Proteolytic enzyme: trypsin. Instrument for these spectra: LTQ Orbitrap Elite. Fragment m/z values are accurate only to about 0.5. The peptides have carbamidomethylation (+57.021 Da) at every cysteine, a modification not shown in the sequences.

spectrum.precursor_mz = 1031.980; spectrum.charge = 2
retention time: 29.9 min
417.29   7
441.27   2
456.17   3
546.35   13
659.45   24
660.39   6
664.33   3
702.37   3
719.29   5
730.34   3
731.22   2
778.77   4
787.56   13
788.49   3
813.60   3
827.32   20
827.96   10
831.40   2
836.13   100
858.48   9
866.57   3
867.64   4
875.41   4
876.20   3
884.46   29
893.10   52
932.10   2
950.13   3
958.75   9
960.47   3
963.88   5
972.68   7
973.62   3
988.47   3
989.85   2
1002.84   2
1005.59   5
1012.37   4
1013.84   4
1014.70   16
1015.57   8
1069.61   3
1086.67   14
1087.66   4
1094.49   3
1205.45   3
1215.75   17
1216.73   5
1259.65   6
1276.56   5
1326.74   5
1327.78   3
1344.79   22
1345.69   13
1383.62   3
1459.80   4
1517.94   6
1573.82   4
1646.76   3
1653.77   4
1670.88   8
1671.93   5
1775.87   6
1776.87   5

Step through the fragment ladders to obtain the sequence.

The neutral mass is 2061.945 Da for the 2+ precursor at m/z 1031.980.

y series from the C-terminal end, starting value H2O + H+ (19.018):
y ion 417.29: +398.27 = a gap, not read here
y ion 546.35: +129.06 = E
y ion 659.45: +113.10 = L/I
y ion 787.56: +128.11 = K/Q
y ion 858.48: +70.92 = A
y ion 972.68: +114.20 = N
y ion 1086.67: +113.99 = N
y ion 1215.75: +129.08 = E
y ion 1344.79: +129.04 = E
y ion 1459.80: +115.01 = D
y ion 1573.82: +114.02 = N
y ion 1670.88: +97.06 = P
Last y -> MH+ (whole peptide): 392.07 = a gap, not read here

Series: b; read from: N-terminus; start: a proton (1.007):
b ion 719.29: +718.28 = a gap, not read here
b ion 1205.45: +486.16 = a gap, not read here
b ion 1276.56: +71.11 = A
b ion 1646.76: +370.20 = a gap, not read here
b ion 1775.87: +129.11 = E
MH+ - H2O - last b ion: 269.07 = possibly L/I + R

Putting the steps together: [392.07 Da]PNDEENNA(K/Q)LEE[269.07 Da]. This is not a full sequence. L stands for leucine or isoleucine, which have the same mass.

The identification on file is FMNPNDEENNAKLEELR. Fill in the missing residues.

FMN weighs 392.152, for the gap of 392.07.
LR weighs 269.185, for the gap of 269.07.
Its calculated mass is 2061.943 Da, and the precursor gives 2061.945.

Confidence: secure, 99%
Fragment assignments: 417.29: y3, 546.35: y4, 659.45: y5, 787.56: y6, 858.48: y7, 972.68: y8, 1086.67: y9, 1215.75: y10, 1344.79: y11, 1459.80: y12, 1573.82: y13, 1670.88: y14, 836.13: y14++, 893.10: y15++, 958.75: y16++, 719.29: b6, 1205.45: b10, 1276.56: b11, 1646.76: b14, 1775.87: b15, 1069.61: y9-NH3, 1326.74: y11-H2O, 1653.77: y14-NH3, 702.37: b6-NH3, 831.40: b7-NH3, 960.47: b8-NH3, 1259.65: b11-NH3, 660.39: y5 13C, 788.49: y6 13C, 973.62: y8 13C, 1087.66: y9 13C, 1216.73: y10 13C, 1345.69: y11 13C, 1671.93: y14 13C, 1776.87: b15 13C